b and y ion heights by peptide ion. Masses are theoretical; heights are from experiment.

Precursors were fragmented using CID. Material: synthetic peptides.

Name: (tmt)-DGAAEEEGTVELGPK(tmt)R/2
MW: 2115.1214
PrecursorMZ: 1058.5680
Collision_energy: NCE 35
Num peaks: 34
345.197 6 b1
402.219 3 b2
473.256 9 b3
544.293 7 b4
593.361 3 y9++
629.430 5 y3
657.883 2 y10++
673.335 14 b5
686.451 15 y4
722.404 2 y11++
799.535 26 y5
802.378 14 b6
822.444 2 y13++
857.962 2 y14++
886.473 100 y15++
928.578 11 y6
931.421 20 b7
971.512 10 b15++
988.442 4 b8
1027.646 10 y7
1089.490 5 b9
1128.694 4 y8
1185.715 23 y9
1188.558 6 b10
1314.758 15 y10
1317.601 21 b11
1430.685 8 b12
1443.800 14 y11
1487.706 4 b13
1572.843 5 y12
1643.880 7 y13
1714.917 1 y14
1771.939 12 y15
1942.017 4 b15

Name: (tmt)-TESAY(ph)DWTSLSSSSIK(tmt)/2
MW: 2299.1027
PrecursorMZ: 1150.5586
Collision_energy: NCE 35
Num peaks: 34
331.218 6 b1
376.276 35 y1
460.260 15 b2
489.360 6 y2
519.306 2 y8++
547.292 6 b3
576.392 10 y3
618.330 13 b4
662.869 2 y10++
663.424 20 y4
750.456 19 y5
837.488 52 y6
841.897 6 y12++
861.359 15 b5
877.416 7 y13++
920.932 6 y14++
950.572 30 y7
976.386 100 b6
985.453 25 y15++
1037.604 45 y8
1138.652 16 y9
1162.466 13 b7
1263.513 3 b8
1324.731 99 y10
1350.545 7 b9
1439.758 15 y11
1463.629 8 b10
1550.661 9 b11
1682.788 11 y12
1724.725 2 b13
1753.825 1 y13
1811.757 3 b14
1840.857 10 y14
1924.841 6 b15

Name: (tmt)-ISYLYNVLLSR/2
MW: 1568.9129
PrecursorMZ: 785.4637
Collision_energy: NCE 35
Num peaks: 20
262.151 3 y2
343.254 35 b1
375.235 4 y3
430.286 25 b2
488.319 8 y4
489.293 3 y8++
587.388 7 y5
593.350 30 b3
701.430 15 y6
706.434 58 b4
864.494 40 y7
869.497 23 b5
977.578 30 y8
983.540 45 b6
1082.608 38 b7
1140.641 26 y9
1195.692 26 b8
1227.673 100 y10
1308.776 10 b9
1395.808 10 b10

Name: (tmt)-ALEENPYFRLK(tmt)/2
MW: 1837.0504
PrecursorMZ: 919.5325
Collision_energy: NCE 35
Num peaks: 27
301.207 25 b1
376.276 23 y1
414.291 26 b2
489.360 22 y2
526.826 7 y6++
543.334 64 b3
583.848 49 y7++
645.461 23 y3
648.369 23 y8++
672.377 79 b4
675.356 32 b9++
712.890 6 y9++
731.898 13 b10++
769.432 23 y10++
786.419 86 b5
792.529 16 y4
883.472 9 b6
955.593 9 y5
1046.536 15 b7
1052.645 100 y6
1166.688 93 y7
1193.604 13 b8
1295.731 54 y8
1349.705 16 b9
1424.774 33 y9
1462.789 19 b10
1537.858 31 y10

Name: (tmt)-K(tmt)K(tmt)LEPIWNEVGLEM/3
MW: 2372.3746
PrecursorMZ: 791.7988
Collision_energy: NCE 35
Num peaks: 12
548.275 5 y5
593.910 14 b4++
642.436 48 b5++
698.978 100 b6++
849.039 19 b8++
913.561 60 b9++
963.095 90 b10++
977.440 2 y8
991.606 93 b11++
1048.148 98 b12++
1112.669 19 b13++
1187.577 2 y10